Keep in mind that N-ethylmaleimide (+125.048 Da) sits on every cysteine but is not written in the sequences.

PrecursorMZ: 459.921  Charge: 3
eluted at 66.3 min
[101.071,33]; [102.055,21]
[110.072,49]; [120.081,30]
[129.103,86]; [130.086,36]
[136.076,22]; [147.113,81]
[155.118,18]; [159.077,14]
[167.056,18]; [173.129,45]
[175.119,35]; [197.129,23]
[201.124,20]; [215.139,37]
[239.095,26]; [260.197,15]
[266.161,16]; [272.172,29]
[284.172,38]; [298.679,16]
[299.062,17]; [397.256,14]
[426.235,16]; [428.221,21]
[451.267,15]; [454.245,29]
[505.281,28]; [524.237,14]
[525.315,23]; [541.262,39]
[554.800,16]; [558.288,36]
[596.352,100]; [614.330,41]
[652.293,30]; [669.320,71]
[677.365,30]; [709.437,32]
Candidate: (+26.02)-KAAEDQLAQIHK [fairly confident, 90%]
PTMs: an acetaldehyde adduct on the N-terminus
Cleavages seen: 9 of 11
Protein: GH01576p (msk, Q86NK4)
Protein positions: 22-33
Taxon: Drosophila melanogaster
Precursor neutral mass: 1376.741 Da
Fragment matches:
101.071  imm Q
102.055  imm E
110.072  imm H
129.103  y1-H2O
130.086  y1-NH3
147.113  y1
155.118  b1
266.161  y2-H2O
284.172  y2
298.679  y5^2+
397.256  y3
426.235  b4
454.245  precursor-NH3^3+
524.237  b5-NH3
525.315  y4
541.262  b5
596.352  y5
652.293  b6-NH3
669.320  b6
709.437  y6

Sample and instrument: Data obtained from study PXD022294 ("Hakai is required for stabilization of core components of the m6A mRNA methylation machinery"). Organism: Drosophila melanogaster. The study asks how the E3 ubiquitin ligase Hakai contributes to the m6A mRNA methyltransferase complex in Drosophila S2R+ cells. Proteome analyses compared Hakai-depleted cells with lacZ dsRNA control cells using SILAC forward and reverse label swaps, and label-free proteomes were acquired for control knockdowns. Recorded for this sample: strain: S2R+; material: cells; genotype: control knockdown (lacZ dsRNA). Peptides were generated by digestion with trypsin. Instrument = Q Exactive Plus; fragmentation = HCD.